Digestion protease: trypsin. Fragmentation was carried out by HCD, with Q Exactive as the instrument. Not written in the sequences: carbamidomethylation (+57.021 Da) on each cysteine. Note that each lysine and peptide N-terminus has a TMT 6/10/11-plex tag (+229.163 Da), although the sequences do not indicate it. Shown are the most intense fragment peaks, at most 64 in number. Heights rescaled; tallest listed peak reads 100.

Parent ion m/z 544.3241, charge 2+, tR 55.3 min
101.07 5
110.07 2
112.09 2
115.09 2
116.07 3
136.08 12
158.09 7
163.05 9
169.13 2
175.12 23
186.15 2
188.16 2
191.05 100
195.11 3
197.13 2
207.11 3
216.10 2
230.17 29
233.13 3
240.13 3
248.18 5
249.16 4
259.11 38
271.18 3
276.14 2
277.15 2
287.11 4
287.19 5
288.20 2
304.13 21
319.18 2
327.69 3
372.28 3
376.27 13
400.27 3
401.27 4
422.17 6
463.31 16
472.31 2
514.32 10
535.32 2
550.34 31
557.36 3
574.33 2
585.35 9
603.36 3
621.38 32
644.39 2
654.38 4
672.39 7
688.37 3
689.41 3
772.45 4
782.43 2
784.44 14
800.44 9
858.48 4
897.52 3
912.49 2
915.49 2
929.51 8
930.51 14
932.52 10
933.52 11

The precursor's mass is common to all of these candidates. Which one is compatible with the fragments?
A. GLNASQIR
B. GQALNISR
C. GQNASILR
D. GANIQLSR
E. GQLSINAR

GLNASQIR, option A. Looking at matched b and y ions, we get 10 for A, 2 for B, 4 for C, 3 for D and 2 for E.

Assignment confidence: 99%
Explained peaks: immonium Q 101.07 | immonium R-NH3 112.09 | y_1-NH3 158.09 | y_1 175.12 | intact tag 230.17 | y_2-NH3 271.18 | b_1 287.19 | y_2 288.20 | a_2 372.28 | b_2 400.27 | b_3 514.32 | precursor-H2O^2+ 535.32 | a_4 557.36 | y_5 574.33 | b_4 585.35 | a_5 644.39 | b_5-H2O 654.38 | b_5 672.39 | y_6 688.37 | a_6 772.45 | b_6-H2O 782.43 | b_6 800.44